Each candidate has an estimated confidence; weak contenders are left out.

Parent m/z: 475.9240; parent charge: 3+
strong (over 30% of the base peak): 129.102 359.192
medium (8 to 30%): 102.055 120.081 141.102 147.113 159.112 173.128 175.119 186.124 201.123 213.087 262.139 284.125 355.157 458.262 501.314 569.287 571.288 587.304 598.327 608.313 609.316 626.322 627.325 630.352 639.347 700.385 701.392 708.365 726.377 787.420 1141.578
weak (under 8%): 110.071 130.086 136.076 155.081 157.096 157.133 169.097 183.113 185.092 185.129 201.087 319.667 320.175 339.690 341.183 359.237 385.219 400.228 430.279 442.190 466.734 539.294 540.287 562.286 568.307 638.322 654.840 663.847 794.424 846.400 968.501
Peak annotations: 147.113 (y1) | 262.139 (y2) | 359.192 (y3) | 458.262 (y4) | 587.304 (y5) | 700.385 (y6) | 787.420 (y7) | 1141.578 (y11) | 571.288 (y11++) | 663.847 (y13++) | 157.096 (b2) | 568.307 (b6) | 639.347 (b7) | 320.175 (b7++) | 726.377 (b8) | 968.501 (b10) | 130.086 (y1-NH3) | 341.183 (y3-H2O) | 569.287 (y5-H2O) | 562.286 (y11-H2O++) | 626.322 (y12-H2O++) | 654.840 (y13-H2O++) | 183.113 (b4-NH3++) | 708.365 (b8-H2O) | 129.102 (a2) | 155.081 (int PG) | 173.128 (int SI-CO) | 185.092 (int PD-CO) | 186.124 (int GK) | 201.087 (int EA) | 201.123 (int SI) | 213.087 (int PD) | 284.125 (int PGE) | 442.190 (int PGEAS) | 102.055 (imm(E))
Ranked matches:
- VGKPGEASIEVPDK [99%]
Modified residues: none
Elemental formula: C62H104N16O22
Share of listed intensity explained: 67%
Bonds covered: 11 of 13
Taxon: Mus musculus
Stretches of unproven order: P4-E6

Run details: The sample was prepared from Mus musculus. Recorded for this sample: genotype: wild type; material: lung; extract: integral membrane fraction (carbonate-extracted); time: adult. Proteins were subjected to digestion with trypsin.